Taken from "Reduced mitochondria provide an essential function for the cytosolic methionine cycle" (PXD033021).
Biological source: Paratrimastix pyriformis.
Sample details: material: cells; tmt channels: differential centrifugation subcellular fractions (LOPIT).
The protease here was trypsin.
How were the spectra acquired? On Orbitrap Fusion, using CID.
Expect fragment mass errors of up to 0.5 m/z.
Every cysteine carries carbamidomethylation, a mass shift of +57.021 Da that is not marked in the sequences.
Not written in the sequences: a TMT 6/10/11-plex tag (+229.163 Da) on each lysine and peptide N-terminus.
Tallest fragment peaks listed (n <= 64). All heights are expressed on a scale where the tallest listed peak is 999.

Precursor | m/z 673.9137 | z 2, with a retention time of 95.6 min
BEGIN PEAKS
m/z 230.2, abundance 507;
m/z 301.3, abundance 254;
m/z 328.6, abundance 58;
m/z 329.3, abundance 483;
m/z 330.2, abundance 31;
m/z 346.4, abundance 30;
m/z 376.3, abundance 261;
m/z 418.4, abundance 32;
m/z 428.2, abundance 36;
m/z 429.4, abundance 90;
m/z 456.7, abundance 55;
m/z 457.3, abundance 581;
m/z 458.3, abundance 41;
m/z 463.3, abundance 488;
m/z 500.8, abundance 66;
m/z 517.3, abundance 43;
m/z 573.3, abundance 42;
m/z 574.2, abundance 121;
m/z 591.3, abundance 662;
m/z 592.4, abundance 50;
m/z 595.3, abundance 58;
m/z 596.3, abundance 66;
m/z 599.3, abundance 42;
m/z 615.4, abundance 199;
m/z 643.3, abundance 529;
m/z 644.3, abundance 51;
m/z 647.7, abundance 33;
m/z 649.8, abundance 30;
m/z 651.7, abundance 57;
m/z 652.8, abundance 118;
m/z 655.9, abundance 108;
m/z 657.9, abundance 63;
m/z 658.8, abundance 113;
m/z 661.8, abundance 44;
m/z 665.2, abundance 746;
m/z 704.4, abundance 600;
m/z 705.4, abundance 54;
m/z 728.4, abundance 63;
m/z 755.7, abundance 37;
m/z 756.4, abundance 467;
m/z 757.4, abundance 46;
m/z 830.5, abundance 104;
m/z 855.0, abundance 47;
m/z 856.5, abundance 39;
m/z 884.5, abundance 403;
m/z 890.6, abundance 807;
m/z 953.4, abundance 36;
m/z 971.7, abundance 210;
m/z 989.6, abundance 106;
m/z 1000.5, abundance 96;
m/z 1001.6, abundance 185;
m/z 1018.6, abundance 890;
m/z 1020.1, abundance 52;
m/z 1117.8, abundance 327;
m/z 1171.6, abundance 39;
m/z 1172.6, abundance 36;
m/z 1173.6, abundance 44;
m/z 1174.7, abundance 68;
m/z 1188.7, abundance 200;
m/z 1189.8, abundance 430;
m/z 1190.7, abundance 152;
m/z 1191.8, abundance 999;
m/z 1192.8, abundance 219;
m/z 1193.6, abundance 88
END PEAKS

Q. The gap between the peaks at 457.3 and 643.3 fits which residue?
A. Gap of 186.0 observed, consistent with residue mass 186.1 for tryptophan (W).

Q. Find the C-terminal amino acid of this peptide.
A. The residue is lysine (K).

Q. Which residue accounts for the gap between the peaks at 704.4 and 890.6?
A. The gap amounts to 186.2; the matching residue is tryptophan (W) at residue mass 186.1.

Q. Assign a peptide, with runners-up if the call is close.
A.
- VQWLQSK (0.99)

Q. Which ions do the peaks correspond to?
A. 1018.6 y6; 890.6 y5; 665.2 prec-18^2; 591.3 y3; 704.4 y4; 457.3 b2; 643.3 b3; 463.3 y2; 329.3 b1; 756.4 b4; 884.5 b5; 376.3 y1; 301.3 a1; 971.7 b6; 615.4 a3; 1001.6 y6-17; 1000.5 y6-18; 429.4 a2; 500.8 y6-18^2; 705.4 y4 iso1; 644.3 b3 iso1; 592.4 y3 iso1; 757.4 b4 iso1; 573.3 y3-18; 458.3 b2 iso1

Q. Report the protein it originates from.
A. Dynein intermediate chain 2 (PAPYR_5578, A0ABQ8UHD0), residues 261 to 267.